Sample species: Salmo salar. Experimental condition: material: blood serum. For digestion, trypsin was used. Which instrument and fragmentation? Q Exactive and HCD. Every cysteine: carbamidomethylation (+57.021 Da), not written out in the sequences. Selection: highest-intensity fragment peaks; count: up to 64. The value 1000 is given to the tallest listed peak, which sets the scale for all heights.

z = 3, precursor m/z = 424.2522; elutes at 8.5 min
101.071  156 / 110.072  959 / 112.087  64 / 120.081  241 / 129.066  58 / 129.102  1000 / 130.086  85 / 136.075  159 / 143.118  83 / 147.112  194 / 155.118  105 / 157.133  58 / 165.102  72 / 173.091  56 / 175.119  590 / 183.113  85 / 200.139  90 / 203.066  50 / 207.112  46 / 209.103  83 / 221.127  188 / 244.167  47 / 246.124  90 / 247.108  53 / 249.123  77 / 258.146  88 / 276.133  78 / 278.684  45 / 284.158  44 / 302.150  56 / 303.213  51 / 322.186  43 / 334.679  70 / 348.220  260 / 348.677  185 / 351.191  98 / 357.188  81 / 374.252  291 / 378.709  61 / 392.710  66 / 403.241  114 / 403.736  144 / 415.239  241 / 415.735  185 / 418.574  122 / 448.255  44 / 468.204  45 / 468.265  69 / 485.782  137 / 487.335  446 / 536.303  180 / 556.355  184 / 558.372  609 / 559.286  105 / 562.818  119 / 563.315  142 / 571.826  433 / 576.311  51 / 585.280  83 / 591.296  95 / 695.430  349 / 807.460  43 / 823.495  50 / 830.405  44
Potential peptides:
1. KATFQHAIAKR (0.99)
Mods: none
Chemical formula: C57H95N19O14
Monoisotopic mass: 1269.7306 Da
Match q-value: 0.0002
Taxon: Salmo salar
Order taken from the database: none
Peak labels:
110.07 → immonium H
558.37 → y5+
175.12 → y1+
487.34 → y4+
571.83 → y10++
695.43 → y6+
374.25 → y3+
348.22 → y6++
120.08 → immonium F
221.13 → internal TF-CO
348.68 → b6-NH3++
536.30 → y9++
101.07 → immonium Q
403.74 → y7-NH3++
563.32 → y10-NH3++
485.78 → y8++
418.57 → parent-NH3+++
562.82 → y10-H2O++
559.29 → b5-NH3+
200.14 → b2+
183.11 → b2-NH3+
209.10 → internal HA
357.19 → b6++
276.13 → internal FQ
249.12 → internal TF
392.71 → b7++
112.09 → immonium R-NH3
173.09 → internal AT
576.31 → b5+
303.21 → y2+
823.50 → y7+
244.17 → y4++
448.26 → b4+
284.16 → b3-NH3+
322.19 → internal HAI